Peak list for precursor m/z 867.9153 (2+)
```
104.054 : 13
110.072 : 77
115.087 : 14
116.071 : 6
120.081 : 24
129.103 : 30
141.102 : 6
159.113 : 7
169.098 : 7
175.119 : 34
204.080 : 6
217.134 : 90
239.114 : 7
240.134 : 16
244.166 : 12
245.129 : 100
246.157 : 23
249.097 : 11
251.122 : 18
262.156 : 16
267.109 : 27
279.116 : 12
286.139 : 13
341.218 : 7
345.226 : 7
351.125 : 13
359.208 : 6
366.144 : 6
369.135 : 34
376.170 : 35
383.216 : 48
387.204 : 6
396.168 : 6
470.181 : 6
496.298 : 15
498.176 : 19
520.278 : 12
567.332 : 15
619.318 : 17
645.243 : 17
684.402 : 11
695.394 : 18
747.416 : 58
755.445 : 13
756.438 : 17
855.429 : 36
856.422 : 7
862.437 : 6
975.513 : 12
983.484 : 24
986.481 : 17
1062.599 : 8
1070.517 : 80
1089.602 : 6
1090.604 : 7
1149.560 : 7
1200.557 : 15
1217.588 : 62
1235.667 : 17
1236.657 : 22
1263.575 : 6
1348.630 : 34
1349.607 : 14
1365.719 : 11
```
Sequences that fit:
1) AAPFMFSQC(cam)QAIHAR	0.99
PTMs: carbamidomethylation on C9 | Formula: C76H115N23O20S2 | Precursor mass error: +1.7 ppm | Matched intensity: 61% | Cleavages seen: 12 of 14 | Protein match: Leucine aminopeptidase 2 (ara-1, Q7S785) | Protein's organism: Neurospora crassa | Order not shown by the fragments: A1-P3
Labelled peaks: [(175.119, "y1+"), (246.157, "y2+"), (383.216, "y3+"), (496.298, "y4+"), (567.332, "y5+"), (695.394, "y6+"), (855.429, "y7+"), (983.484, "y8+"), (1070.517, "y9+"), (1217.588, "y10+"), (1348.630, "y11+"), (240.134, "b3+"), (387.204, "b4+"), (1200.557, "y10-NH3+"), (115.087, "a2+"), (359.208, "a4+"), (141.102, "internal-AP-CO"), (169.098, "internal-AP"), (217.134, "internal-PF-CO"), (245.129, "internal-PF"), (251.122, "internal-FM-CO"), (279.116, "internal-FM"), (376.170, "internal-PFM"), (104.054, "Imm-M"), (110.072, "Imm-H"), (120.081, "Imm-F")]

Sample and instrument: Species of origin: Neurospora crassa. Cleavage enzyme: trypsin. MS/MS acquired on Q Exactive.